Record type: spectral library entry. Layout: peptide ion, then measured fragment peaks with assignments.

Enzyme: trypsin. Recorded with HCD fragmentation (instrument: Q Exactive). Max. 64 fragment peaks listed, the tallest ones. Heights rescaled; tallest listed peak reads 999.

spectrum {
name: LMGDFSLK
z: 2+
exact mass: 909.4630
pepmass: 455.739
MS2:
ion at 797.388, 366 y7 | ion at 666.346, 607 y6 | ion at 648.316, 69 | ion at 538.200, 28 | ion at 502.229, 30 | ion at 494.298, 224 y4 | ion at 492.245, 47 | ion at 476.291, 25 y4-H2O |
ion at 474.234, 27 | ion at 451.166, 23 internal MGDF | ion at 423.169, 27 | ion at 407.157, 79 internal GDFS | ion at 389.145, 126 | ion at 355.160, 41 | ion at 347.230, 137 y3 | ion at 330.112, 21 |
ion at 320.124, 65 internal GDF | ion at 304.097, 49 internal MGD | ion at 303.374, 24 | ion at 262.058, 27 | ion at 260.196, 126 y2 | ion at 245.131, 29 b2 | ion at 241.192, 41 | ion at 239.681, 22 |
ion at 239.090, 46 | ion at 217.137, 461 a2 | ion at 212.041, 24 | ion at 210.025, 63 | ion at 201.124, 25 internal SL | ion at 197.128, 40 | ion at 178.054, 64 | ion at 176.019, 46 |
ion at 169.134, 999 | ion at 169.117, 53 | ion at 163.112, 68 | ion at 160.043, 38 | ion at 147.113, 139 y1 | ion at 136.076, 27 | ion at 135.080, 33 | ion at 130.087, 57 y1-NH3 |
ion at 129.103, 123 y1-H2O | ion at 124.112, 94 | ion at 120.081, 148 imm F | ion at 115.022, 40 | ion at 110.072, 30 | ion at 107.049, 29 | ion at 104.053, 84 imm M
}
Probability: 0.99